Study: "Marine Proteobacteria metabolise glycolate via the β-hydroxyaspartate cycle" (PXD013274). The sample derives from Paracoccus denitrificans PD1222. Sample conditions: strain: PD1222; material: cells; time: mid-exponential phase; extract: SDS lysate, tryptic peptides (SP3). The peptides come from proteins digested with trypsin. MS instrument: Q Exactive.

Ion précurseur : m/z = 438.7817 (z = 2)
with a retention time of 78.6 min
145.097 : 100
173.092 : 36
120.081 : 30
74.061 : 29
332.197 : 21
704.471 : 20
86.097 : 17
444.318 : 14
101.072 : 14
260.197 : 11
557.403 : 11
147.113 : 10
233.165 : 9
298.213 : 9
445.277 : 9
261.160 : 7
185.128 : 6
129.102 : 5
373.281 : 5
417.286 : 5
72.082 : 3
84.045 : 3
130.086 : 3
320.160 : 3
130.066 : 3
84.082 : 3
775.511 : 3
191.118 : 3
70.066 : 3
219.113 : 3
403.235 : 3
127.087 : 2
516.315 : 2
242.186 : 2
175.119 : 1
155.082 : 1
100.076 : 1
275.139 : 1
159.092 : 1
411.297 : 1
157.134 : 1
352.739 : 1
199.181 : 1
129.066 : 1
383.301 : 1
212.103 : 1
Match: TAFIALIK
Confidence: 99%
Chemical formula: C43H73N9O10
Precursor mass error: +0.9 ppm
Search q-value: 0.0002
Protein match: Large ribosomal subunit protein uL2 (rplB, A1B030)
Species: Paracoccus denitrificans
Annotation:
145.097 : 100 [a2]
173.092 : 36 [b2]
120.081 : 30 [immonium F]
74.061 : 29 [a1]
332.197 : 21 [int AFI]
704.471 : 20 [y6]
86.097 : 17 [immonium L/I]
444.318 : 14 [y4]
101.072 : 14 [unknown]
260.197 : 11 [y2]
557.403 : 11 [y5]
147.113 : 10 [y1]
233.165 : 9 [int FI-CO]
298.213 : 9 [int IAL]
445.277 : 9 [unknown]
261.160 : 7 [int FI]
185.128 : 6 [int IA]
129.102 : 5 [y1-H2O]
373.281 : 5 [y3]
417.286 : 5 [unknown]
72.082 : 3 [unknown]
84.045 : 3 [unknown]
130.086 : 3 [y1-NH3]
320.160 : 3 [b3]
130.066 : 3 [unknown]
84.082 : 3 [immonium K-NH3]
775.511 : 3 [y7]
191.118 : 3 [int AF-CO]
70.066 : 3 [unknown]
219.113 : 3 [int AF]
403.235 : 3 [int AFIA]
127.087 : 2 [unknown]
516.315 : 2 [unknown]
242.186 : 2 [y2-H2O]
175.119 : 1 [unknown]
155.082 : 1 [b2-H2O]
100.076 : 1 [unknown]
275.139 : 1 [unknown]
159.092 : 1 [unknown]
411.297 : 1 [int IALI]
157.134 : 1 [int IA-CO]
352.739 : 1 [y6++]
199.181 : 1 [unknown]
129.066 : 1 [unknown]
383.301 : 1 [unknown]
212.103 : 1 [unknown]